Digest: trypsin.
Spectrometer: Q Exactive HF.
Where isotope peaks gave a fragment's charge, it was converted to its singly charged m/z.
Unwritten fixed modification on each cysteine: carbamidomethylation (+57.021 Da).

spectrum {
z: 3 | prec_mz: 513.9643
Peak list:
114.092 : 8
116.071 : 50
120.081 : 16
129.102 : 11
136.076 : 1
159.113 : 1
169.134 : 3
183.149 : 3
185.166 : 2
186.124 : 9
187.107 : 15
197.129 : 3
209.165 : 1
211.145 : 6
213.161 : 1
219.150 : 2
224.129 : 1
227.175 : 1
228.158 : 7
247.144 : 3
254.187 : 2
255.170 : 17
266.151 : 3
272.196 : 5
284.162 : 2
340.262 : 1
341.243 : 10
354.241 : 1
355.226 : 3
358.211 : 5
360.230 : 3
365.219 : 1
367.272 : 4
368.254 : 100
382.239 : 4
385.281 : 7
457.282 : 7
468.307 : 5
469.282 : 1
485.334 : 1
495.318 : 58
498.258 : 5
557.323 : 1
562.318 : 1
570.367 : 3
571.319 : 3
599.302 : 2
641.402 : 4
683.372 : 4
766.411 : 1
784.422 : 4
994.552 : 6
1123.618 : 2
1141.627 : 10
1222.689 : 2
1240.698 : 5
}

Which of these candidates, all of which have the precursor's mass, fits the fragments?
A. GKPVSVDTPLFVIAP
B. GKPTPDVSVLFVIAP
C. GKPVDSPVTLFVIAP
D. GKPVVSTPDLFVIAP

Answer: A, GKPVSVDTPLFVIAP. Matching the b and y ions to the spectrum gives 11 for A, 7 for B, 8 for C and 8 for D.

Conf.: very high, 99%
Interpreted peaks: y1 at 116.07; y2 at 187.11; b2 at 186.12; b4 at 382.24; b5 at 469.28; b7 at 683.37; b8 at 784.42; b10 at 994.55; b11 at 1141.63; b11^2 at 571.32; b12 at 1240.70; b3-NH3 at 266.15; b4-NH3 at 365.22; b8-H2O at 766.41; b11-H2O at 1123.62; b11-H2O^2 at 562.32; b12-H2O at 1222.69; internal-PVS at 284.16; internal-PLF at 358.21; internal-LFV at 360.23; internal-PLFV at 457.28; internal-PVSVD at 498.26; internal-PLFVI at 570.37; internal-PVSVDT at 599.30; internal-PLFVIA at 641.40; imm. F at 120.08